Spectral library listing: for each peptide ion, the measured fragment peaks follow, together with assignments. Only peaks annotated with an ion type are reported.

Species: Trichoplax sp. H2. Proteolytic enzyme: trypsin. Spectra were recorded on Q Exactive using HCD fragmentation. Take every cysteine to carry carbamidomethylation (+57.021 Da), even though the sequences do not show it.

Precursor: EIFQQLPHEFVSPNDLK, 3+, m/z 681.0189
| 147.113 | 24 | <y1>
| 215.139 | 100 | <a2>
| 225.123 | 13 | <b2-H2O>
| 235.119 | 28 | <internal-PH>
| 243.133 | 22 | <b2>
| 260.196 | 41 | <y2>
| 276.134 | 50 | <internal-FQ>
| 327.130 | 15 | <internal-PND>
| 372.191 | 12 | <b3-H2O>
| 404.192 | 24 | <internal-FQQ>
| 586.322 | 14 | <y5>
| 593.299 | 16 | <y10++>
| 641.824 | 34 | <y11++>
| 673.350 | 27 | <y6>
| 689.357 | 12 | <y12-H2O++>
| 753.886 | 13 | <y13-NH3++>
| 817.915 | 28 | <y14-NH3++>
| 899.956 | 14 | <y15++>
| 900.456 | 17 | <y15++ iso1>
| 919.488 | 18 | <y8>
| 1048.537 | 12 | <y9>
| 1282.645 | 22 | <y11>
Confidence: almost certain